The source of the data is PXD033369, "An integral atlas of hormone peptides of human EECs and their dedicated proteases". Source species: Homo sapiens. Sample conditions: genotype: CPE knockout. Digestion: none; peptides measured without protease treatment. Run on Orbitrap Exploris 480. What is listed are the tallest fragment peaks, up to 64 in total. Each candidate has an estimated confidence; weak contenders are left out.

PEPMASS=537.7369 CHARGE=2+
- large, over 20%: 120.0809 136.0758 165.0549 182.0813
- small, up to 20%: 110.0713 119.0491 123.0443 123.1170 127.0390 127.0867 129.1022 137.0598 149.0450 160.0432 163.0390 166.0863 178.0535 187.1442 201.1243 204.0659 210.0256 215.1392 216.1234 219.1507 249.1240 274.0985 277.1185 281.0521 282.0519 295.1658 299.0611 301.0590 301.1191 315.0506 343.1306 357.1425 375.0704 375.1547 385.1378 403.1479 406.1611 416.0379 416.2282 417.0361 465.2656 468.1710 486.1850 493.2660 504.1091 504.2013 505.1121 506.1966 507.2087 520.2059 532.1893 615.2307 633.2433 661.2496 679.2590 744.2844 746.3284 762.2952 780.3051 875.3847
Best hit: FEETGDTLY
Posterior probability: 99%
PTMs: none; Calculated mass: 1073.4553 Da; Error: +3.7 ppm; Protein: Retinoic acid-induced protein 3 (GPRC5A, Q8NFJ5); Residues: 309-317; Protein's organism: Homo sapiens; Observed mass: 1073.459 Da
Explained peaks:
- 182.08: y1
- 136.08: immonium Y
- 120.08: immonium F
- 780.31: b7
- 762.30: b7-H2O
- 277.12: b2
- 679.26: b6
- 406.16: b3
- 249.12: a2
- 295.17: y2
- 875.38: b8-H2O
- 507.21: b4
- 187.14: internal TL-CO
- 403.15: internal ETGD
- 215.14: internal TL
- 661.25: b6-H2O